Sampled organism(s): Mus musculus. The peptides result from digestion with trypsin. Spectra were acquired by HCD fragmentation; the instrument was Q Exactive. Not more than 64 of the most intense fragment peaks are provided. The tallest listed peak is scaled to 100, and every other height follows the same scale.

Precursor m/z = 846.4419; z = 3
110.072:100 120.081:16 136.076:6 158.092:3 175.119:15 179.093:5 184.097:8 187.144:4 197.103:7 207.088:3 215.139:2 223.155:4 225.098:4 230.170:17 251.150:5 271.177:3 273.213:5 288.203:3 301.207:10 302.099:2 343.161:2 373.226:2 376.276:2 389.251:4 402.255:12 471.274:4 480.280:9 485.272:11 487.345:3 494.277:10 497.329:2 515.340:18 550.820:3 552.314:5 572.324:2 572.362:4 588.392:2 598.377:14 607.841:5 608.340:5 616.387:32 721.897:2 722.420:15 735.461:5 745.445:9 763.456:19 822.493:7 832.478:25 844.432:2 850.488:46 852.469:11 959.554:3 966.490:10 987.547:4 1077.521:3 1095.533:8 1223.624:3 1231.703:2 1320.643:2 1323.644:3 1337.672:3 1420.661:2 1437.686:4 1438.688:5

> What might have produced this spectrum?
(+229.16)-ATLTFSHLNK(+100.02)EDEGLYTIR (90%)

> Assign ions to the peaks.
  175.119 y1+
  288.203 y2+
  389.251 y3+
  552.314 y4+
  722.420 y6+
  966.490 y8+
  1095.533 y9+
  1323.644 y10+
  1437.686 y11+
  301.207 b1+
  402.255 b2+
  515.340 b3+
  616.387 b4+
  763.456 b5+
  850.488 b6+
  987.547 b7+
  494.277 b7++
  550.820 b8++
  607.841 b9++
  721.897 b10++
  158.092 y1-NH3+
  271.177 y2-NH3+
  1077.521 y9-H2O+
  1420.661 y11-NH3+
  497.329 b3-H2O+
  598.377 b4-H2O+
  745.445 b5-H2O+
  832.478 b6-H2O+
  485.272 b7-H2O++
  273.213 a1+
  487.345 a3+
  588.392 a4+
  735.461 a5+
  822.493 a6+
  959.554 a7+
  187.144 TL-CO internal
  197.103 SH-CO internal
  207.088 SH-H2O internal
  215.139 TL internal
  223.155 HL-CO internal
  225.098 SH internal
  251.150 HL internal
  302.099 DEG internal
  343.161 NK(+100.02) internal
  110.072 immonium H
  120.081 immonium F
  136.076 immonium Y
  230.170 tag ion
  608.340 b9++ iso1
  1438.688 y11+ iso1

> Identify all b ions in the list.
b1, b2, b3, b4, b5, b6, b7, b8, b9 and b10.

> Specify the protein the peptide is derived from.
Myomesin-1 (Myom1, Q62234), residues 445 to 463.

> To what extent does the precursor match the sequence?
Expected m/z 846.4410; deviation +1.0 ppm.